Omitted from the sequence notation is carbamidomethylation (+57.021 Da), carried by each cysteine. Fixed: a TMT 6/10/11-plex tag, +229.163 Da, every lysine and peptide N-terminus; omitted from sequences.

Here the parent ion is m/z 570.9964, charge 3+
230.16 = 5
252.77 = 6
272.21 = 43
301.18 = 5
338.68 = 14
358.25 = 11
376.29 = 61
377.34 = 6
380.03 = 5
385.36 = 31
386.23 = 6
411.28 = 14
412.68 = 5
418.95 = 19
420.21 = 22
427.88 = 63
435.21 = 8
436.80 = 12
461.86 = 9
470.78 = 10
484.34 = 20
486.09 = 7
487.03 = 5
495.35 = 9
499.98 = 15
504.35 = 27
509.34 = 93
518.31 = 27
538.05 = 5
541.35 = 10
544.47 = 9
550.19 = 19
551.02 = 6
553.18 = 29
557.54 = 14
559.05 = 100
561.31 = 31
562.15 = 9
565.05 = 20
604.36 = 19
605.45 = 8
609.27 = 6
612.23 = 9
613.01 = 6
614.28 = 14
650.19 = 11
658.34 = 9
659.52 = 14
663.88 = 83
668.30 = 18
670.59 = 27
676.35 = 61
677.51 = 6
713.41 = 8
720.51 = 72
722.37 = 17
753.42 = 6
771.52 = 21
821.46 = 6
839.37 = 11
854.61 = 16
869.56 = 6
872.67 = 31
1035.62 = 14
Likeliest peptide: QPPGLFETQVLPR (fairly confident, 90%)
Modified residues: only the fixed ones
Formula: C76[13C]4H128N19[15N]O21
Calculated monoisotopic mass: 1709.9667 Da
Matched intensity: 31%
Backbone bonds with an ion: 9 of 12
Protein's organism: Paratrimastix pyriformis
Stretches of unproven order: P2-G4, P12-R13
Assigned peaks:
230.16 = 5 <?>
252.77 = 6 <?>
272.21 = 43 <y2>
301.18 = 5 <?>
338.68 = 14 <?>
358.25 = 11 <b1>
376.29 = 61 <?>
377.34 = 6 <?>
380.03 = 5 <?>
385.36 = 31 <y3>
386.23 = 6 <y3 13C>
411.28 = 14 <?>
412.68 = 5 <?>
418.95 = 19 <?>
420.21 = 22 <?>
427.88 = 63 <?>
435.21 = 8 <b6^2>
436.80 = 12 <?>
461.86 = 9 <?>
470.78 = 10 <?>
484.34 = 20 <y4>
486.09 = 7 <?>
487.03 = 5 <?>
495.35 = 9 <y8^2>
499.98 = 15 <b7^2>
504.35 = 27 <?>
509.34 = 93 <?>
518.31 = 27 <?>
538.05 = 5 <?>
541.35 = 10 <b8-H2O^2>
544.47 = 9 <?>
550.19 = 19 <b8^2>
551.02 = 6 <?>
553.18 = 29 <?>
557.54 = 14 <?>
559.05 = 100 <?>
561.31 = 31 <?>
562.15 = 9 <?>
565.05 = 20 <p-H2O^3>
604.36 = 19 <?>
605.45 = 8 <?>
609.27 = 6 <b4>
612.23 = 9 <y5>
613.01 = 6 <?>
614.28 = 14 <b9^2>
650.19 = 11 <?>
658.34 = 9 <?>
659.52 = 14 <?>
663.88 = 83 <b10^2>
668.30 = 18 <?>
670.59 = 27 <?>
676.35 = 61 <?>
677.51 = 6 <?>
713.41 = 8 <y6>
720.51 = 72 <b11^2>
722.37 = 17 <b5>
753.42 = 6 <?>
771.52 = 21 <?>
821.46 = 6 <?>
839.37 = 11 <?>
854.61 = 16 <?>
869.56 = 6 <b6>
872.67 = 31 <?>
1035.62 = 14 <?>

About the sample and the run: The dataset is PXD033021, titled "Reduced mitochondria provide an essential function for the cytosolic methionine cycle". Sample origin: Paratrimastix pyriformis. Sample details: material: cells; tmt channels: differential centrifugation subcellular fractions (LOPIT). The proteins had been digested by trypsin. Instrument: Orbitrap Fusion (fragmentation by CID). Fragment tolerance: 0.5 m/z.